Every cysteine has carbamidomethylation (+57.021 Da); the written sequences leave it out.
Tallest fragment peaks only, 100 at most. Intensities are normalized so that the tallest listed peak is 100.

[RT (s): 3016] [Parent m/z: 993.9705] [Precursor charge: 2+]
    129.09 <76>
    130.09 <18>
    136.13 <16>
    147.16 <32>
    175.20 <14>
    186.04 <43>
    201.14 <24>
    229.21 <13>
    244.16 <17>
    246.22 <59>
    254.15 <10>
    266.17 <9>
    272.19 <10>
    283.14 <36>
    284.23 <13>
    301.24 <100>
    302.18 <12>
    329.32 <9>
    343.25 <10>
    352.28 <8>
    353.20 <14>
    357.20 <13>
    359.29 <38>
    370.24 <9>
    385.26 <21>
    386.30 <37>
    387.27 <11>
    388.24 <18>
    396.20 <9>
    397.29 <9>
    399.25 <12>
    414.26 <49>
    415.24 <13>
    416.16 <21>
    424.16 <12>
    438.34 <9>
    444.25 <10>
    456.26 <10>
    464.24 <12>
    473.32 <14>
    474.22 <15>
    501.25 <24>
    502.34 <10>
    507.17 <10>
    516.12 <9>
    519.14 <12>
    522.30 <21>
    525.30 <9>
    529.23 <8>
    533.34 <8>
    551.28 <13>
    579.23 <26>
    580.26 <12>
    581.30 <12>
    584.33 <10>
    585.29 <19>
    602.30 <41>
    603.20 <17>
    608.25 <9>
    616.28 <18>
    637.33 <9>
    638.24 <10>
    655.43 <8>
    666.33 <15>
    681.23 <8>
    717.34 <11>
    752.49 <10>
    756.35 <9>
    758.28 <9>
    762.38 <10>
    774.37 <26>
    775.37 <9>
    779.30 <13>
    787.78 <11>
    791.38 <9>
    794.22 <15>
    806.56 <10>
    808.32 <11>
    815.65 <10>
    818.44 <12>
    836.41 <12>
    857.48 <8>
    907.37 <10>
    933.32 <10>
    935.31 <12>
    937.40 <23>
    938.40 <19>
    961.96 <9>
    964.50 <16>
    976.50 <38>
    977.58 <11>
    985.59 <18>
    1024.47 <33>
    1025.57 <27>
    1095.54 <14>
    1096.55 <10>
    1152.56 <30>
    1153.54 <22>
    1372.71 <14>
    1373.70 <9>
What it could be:
1. GKDISNGYGASYGDQDIVK, secure
PTMs: none | Formula: C85H131N23O32 | Monoisotopic mass: 1985.9330 Da | Error: -3.3 ppm | Bond coverage: 16 of 18 | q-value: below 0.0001 | Precursor neutral mass: 1985.926 Da | Order not fixed by the main ion series: G1-K2, G7-Y8
Assigned peaks:
y1	147.16
y2	246.22
y3	359.29
y4	474.22
y5	602.30
y6	717.34
y7	774.37
y8	937.40
y9	1024.47
y10	1095.54
y11	1152.56
y13	1372.71
b2	186.04
b3	301.24
b4	414.26
b5	501.25
y1-H2O	129.09
y4-H2O	456.26
y5-H2O	584.33
y5-NH3	585.29
y7-H2O	756.35
b3-H2O	283.14
b4-H2O	396.20
b8-NH3	818.44
a4	386.30
a5 or b10-H2O++	473.32
imm. Y	136.13
b4 isotope	415.24
b5 isotope	502.34
y5 isotope	603.20
y7 isotope	775.37
y9 isotope	1025.57
y10 isotope	1096.55
y11 isotope	1153.54
y13 isotope	1373.70

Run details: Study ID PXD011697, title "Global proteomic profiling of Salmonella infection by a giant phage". The material is from Salmonella phage SPN3US. Conditions of this sample: material: cells; medium: M9CA medium with glucose. The protease used was trypsin. Acquisition instrument: Orbitrap Fusion Lumos. Fragment tolerance: 0.5 m/z.